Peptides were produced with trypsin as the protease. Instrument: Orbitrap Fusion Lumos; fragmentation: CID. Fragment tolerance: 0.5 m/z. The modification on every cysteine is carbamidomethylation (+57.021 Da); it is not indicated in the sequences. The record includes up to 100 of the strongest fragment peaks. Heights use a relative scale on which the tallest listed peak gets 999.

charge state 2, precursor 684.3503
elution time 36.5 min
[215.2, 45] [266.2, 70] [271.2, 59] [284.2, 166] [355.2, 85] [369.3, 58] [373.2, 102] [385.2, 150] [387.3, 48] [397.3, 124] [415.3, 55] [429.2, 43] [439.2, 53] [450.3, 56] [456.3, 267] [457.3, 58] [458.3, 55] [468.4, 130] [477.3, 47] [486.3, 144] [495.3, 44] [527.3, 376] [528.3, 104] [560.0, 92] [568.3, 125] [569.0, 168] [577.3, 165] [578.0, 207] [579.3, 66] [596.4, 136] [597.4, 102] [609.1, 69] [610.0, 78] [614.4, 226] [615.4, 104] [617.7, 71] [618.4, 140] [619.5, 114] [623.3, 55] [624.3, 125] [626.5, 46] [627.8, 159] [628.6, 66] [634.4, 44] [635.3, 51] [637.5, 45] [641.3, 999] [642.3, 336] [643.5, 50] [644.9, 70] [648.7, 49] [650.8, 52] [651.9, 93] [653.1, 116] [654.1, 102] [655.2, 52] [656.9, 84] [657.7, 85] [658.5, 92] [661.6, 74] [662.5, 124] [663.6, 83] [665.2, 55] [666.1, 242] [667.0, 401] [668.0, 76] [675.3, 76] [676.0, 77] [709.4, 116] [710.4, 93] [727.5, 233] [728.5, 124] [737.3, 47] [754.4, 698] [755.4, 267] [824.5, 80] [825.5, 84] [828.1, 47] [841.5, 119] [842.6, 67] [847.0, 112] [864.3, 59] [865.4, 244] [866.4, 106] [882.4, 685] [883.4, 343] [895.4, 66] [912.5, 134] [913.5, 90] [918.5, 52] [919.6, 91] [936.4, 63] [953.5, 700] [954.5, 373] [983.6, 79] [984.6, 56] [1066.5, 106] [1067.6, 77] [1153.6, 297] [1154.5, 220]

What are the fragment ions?
y2 (271.2), y3 (385.2), y4 (456.3), y5 (527.3), y6 (641.3), y7 (754.4), y8 (882.4), y9 (953.5), y9^2 (477.3), y10 (1066.5), y11 (1153.6), y11^2 (577.3), b2 (215.2), b4 (415.3), b5 (486.3), b6 (614.4), b7 (727.5), b8 (841.5), b9 (912.5), b10 (983.6), y4-17 (439.2), y6-18 (623.3), y6-17 (624.3), y7-17 (737.3), y8-17 (865.4), y9-17 (936.4), b3-18 (284.2), b4-18 (397.3), b5-18 (468.4), b6-18 (596.4), b7-18 (709.4), b8-17 (824.5), b9-17 (895.4), a4 (387.3), parent-18^2 (675.3), y4 isotope (457.3), y5 isotope (528.3), b6 isotope (615.4), y6 isotope (642.3), b7 isotope (728.5), y7 isotope (755.4), b8 isotope (842.6), y8-17 isotope (866.4), y8 isotope (883.4), b9 isotope (913.5), y9 isotope (954.5), b10 isotope (984.6), y10 isotope (1067.6), y11 isotope (1154.5)

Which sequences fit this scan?
ITSLAQLNAANHD, very high, 99%

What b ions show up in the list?
b2, b4, b5, b6, b7, b8, b9 and b10.